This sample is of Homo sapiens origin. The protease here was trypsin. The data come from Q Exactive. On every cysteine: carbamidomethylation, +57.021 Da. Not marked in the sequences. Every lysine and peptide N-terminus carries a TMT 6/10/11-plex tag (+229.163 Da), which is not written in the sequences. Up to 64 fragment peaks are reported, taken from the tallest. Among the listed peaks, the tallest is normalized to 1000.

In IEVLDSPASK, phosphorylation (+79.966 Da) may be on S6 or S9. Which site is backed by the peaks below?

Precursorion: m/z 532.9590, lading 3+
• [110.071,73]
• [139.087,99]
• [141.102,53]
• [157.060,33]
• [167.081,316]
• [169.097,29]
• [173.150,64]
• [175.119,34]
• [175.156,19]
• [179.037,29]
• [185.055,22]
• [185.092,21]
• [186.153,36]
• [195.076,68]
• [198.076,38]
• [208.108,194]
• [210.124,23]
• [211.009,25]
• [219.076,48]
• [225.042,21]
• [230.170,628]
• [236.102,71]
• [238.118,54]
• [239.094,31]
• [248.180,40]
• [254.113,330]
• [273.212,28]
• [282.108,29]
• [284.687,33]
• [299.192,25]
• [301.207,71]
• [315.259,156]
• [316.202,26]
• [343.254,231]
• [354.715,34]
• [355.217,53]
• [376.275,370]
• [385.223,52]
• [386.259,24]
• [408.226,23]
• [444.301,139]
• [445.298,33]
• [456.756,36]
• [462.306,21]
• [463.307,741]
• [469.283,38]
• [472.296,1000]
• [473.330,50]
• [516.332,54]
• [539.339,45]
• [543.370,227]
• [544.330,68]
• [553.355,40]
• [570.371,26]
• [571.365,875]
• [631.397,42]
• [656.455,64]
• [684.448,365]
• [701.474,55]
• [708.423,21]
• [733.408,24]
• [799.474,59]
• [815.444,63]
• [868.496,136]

The signal assigned to y4^2 at 316.202, y2 at 463.307 and y4 at 631.397 is compatible with S6 and not with S9. With the modification at S6, the peptide reads IEVLDS(+79.97)PASK.

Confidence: very high
Assigned peaks: 376.275 (y1), 463.307 (y2), 631.397 (y4), 316.202 (y4^2), 343.254 (b1), 472.296 (b2), 571.365 (b3), 684.448 (b4), 799.474 (b5), 445.298 (y2-H2O), 516.332 (y3-H2O), 815.444 (y6-H3PO4), 408.226 (y6-H3PO4^2), 553.355 (b3-H2O), 868.496 (b6-H3PO4), 315.259 (a1), 444.301 (a2), 543.370 (a3), 656.455 (a4), 141.102 (internal PA-CO), 169.097 (internal PA), 230.170 (intact tag)